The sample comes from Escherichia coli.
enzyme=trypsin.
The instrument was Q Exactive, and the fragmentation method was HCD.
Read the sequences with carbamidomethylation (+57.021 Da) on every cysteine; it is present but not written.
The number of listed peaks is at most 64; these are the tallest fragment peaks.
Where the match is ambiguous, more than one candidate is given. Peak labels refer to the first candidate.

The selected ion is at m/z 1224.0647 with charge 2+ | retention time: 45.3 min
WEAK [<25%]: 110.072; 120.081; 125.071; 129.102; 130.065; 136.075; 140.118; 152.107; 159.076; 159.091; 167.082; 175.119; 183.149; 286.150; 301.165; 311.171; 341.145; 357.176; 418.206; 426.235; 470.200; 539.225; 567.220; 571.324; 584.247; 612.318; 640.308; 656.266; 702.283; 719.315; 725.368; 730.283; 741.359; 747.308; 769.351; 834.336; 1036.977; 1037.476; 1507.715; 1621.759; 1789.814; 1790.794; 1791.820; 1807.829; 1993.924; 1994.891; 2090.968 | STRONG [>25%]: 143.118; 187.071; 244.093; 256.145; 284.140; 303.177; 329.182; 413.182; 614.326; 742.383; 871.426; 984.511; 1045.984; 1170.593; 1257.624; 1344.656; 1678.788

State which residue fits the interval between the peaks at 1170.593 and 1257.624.
Observed difference: 87.031. Matching residue: serine (S). Residue mass: 87.032.

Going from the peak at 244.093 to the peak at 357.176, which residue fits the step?
Subtraction gives 113.083, which matches the residue mass of leucine or isoleucine (L/I) (113.084).

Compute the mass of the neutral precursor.
2446.115 Da, i.e. (m/z − 1.00728) × 2.

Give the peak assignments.
175.119	y_1 +R
303.177	y_2 +Q
418.206	y_3 +D
614.326	y_4 +K[+68.0262]
742.383	y_5 +Q
871.426	y_6 +E
984.511	y_7 +L
1170.593	y_8 +W
1257.624	y_9 +S
1344.656	y_10 +S
1507.715	y_11 +Y
1621.759	y_12 +N
1678.788	y_13 +G
1807.829	y_14 +E
2090.968	y_16 +PW
1045.984	y_16(2+)
187.071	b_2 +GE
244.093	b_3 +G
357.176	b_4 +I
640.308	b_6 +PW
769.351	b_7 +E
286.150	y_2-NH3
1789.814	y_14-H2O
1790.794	y_14-NH3
1036.977	y_16-H2O(2+)
1037.476	y_16-NH3(2+)
159.076	a_2
329.182	a_4
612.318	a_6
741.359	a_7
256.145	internal PW-CO
284.140	internal PW
413.182	internal PWE
470.200	internal PWEG
584.247	internal PWEGN
747.308	internal PWEGNY
136.075	imm. Y
159.091	imm. W

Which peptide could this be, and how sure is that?
GEGIPWEGNYSSWLEQK[+68.0262]DQR (99%)

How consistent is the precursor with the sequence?
Compared with the calculated m/z (1224.0668), the error amounts to -1.7 ppm.

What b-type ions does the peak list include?
b2, b3, b4, b6 and b7.

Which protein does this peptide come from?
Energy-dependent translational throttle protein EttA (ettA, P0A9W4), residues 235 to 254.